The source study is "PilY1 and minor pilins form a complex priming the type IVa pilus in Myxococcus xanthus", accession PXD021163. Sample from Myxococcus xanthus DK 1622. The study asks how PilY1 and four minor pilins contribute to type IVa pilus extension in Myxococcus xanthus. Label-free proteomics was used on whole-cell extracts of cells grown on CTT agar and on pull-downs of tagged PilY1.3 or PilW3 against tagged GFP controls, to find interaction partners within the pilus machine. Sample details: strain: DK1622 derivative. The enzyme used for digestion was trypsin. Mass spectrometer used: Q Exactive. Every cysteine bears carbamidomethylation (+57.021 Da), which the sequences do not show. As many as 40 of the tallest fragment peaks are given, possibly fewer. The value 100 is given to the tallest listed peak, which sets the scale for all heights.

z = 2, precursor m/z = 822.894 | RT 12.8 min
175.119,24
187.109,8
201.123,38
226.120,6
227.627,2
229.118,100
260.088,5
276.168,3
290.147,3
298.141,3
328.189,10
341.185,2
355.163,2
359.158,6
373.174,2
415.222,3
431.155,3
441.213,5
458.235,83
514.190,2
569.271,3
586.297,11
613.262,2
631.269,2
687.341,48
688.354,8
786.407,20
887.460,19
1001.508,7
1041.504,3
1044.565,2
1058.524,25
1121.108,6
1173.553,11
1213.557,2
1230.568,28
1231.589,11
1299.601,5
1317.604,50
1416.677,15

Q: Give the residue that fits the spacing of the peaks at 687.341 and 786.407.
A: Subtraction gives 99.066, which matches the residue mass of valine (V) (99.068).

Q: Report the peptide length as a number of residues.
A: It contains 16 residues.

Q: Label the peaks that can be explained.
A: 175.119: y1, 290.147: y2, 458.235: y4, 586.297: y5, 687.341: y6, 786.407: y7, 887.460: y8, 1001.508: y9, 1058.524: y10, 1173.553: y11, 1230.568: y12, 1317.604: y13, 1416.677: y14, 229.118: b2, 328.189: b3, 415.222: b4, 441.213: y4-NH3, 569.271: y5-NH3, 1213.557: y12-NH3, 1299.601: y13-H2O, 201.123: a2, 187.109: int VS, 226.120: int QP, 260.088: int SGD, 359.158: int VSGD, 373.174: int EVSG

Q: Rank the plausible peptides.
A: VEVSGDGNTVTQPADR - confident